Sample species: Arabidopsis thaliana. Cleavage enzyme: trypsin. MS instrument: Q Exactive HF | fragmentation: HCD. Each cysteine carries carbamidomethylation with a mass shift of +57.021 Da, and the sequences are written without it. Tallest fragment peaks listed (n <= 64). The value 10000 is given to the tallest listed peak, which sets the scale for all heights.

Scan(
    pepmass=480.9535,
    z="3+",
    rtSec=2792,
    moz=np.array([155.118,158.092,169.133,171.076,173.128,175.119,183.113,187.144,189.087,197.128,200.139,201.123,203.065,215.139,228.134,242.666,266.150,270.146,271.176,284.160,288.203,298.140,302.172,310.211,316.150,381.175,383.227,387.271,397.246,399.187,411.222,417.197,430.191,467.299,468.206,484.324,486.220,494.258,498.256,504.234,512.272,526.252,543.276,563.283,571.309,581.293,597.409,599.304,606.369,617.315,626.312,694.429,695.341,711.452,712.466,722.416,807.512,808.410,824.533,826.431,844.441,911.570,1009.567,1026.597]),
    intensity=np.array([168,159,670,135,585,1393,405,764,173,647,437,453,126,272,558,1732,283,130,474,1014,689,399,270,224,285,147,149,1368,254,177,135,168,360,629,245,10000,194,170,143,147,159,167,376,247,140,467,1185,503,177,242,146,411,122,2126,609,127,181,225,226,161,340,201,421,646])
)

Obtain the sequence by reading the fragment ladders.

From precursor m/z 480.9535 and charge 3+, the neutral mass comes to 1439.839 Da.

In the y series, reading runs from the C-terminus and begins at water plus a proton (19.018):
y1 175.119: +156.101 = R
y2 288.203: +113.084 = L/I
y3 387.271: +99.068 = V
y4 484.324: +97.053 = P
y5 597.409: +113.085 = L/I
y6 711.452: +114.043 = N
y7 824.533: +113.081 = L/I
y8 911.570: +87.037 = S
y9 1026.597: +115.027 = a gap consistent with D
Last y -> MH+ (whole peptide): 414.25 = an open gap

Here is the b series, read from the N-terminus and starting from a proton (1.007):
b2 201.123: +200.116 = a gap that could be L/I + S, or T + V
b3 302.172: +101.049 = T
b ion 617.315: +315.143 = an open gap
b ion 844.441: +227.126 = a gap that could be A + R, or L/I + N, or Q + V

Across the two ladders, b 302.172 to the complement of y 1026.597: 113.08 = L/I

Result: [gap 200.116]TL[gap 115.027]SLNLPVLR, incomplete where a mass is shown. Mass does not tell L from I, so L stands for either.

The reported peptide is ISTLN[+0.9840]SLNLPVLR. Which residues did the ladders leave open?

- IS: calculated 200.116, observed 200.116
- N[+0.9840]: calculated 115.027, observed 115.027
Calculated mass 1439.835 Da; observed 1439.839 Da.

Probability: 98%
Interpreted peaks: [(175.119, "y1"), (288.203, "y2"), (387.271, "y3"), (484.324, "y4"), (242.666, "y4^2"), (597.409, "y5"), (711.452, "y6"), (824.533, "y7"), (911.570, "y8"), (1026.597, "y9"), (201.123, "b2"), (302.172, "b3"), (617.315, "b6"), (844.441, "b8"), (158.092, "y1-NH3"), (271.176, "y2-NH3"), (467.299, "y4-NH3"), (694.429, "y6-NH3"), (807.512, "y7-NH3"), (1009.567, "y9-NH3"), (183.113, "b2-H2O"), (284.160, "b3-H2O"), (397.246, "b4-H2O"), (512.272, "b5-H2O"), (599.304, "b6-H2O"), (826.431, "b8-H2O"), (173.128, "a2"), (169.133, "internal PV-CO"), (171.076, "internal ST-H2O"), (187.144, "internal TL-CO"), (189.087, "internal ST"), (197.128, "internal PV"), (200.139, "internal LN-CO"), (203.065, "internal N[+0.9840]S"), (215.139, "internal TL"), (228.134, "internal LN"), (298.140, "internal LN[+0.9840]S-H2O"), (310.211, "internal LPV"), (316.150, "internal LN[+0.9840]S"), (417.197, "internal STLN[+0.9840]"), (430.191, "internal N[+0.9840]SLN")]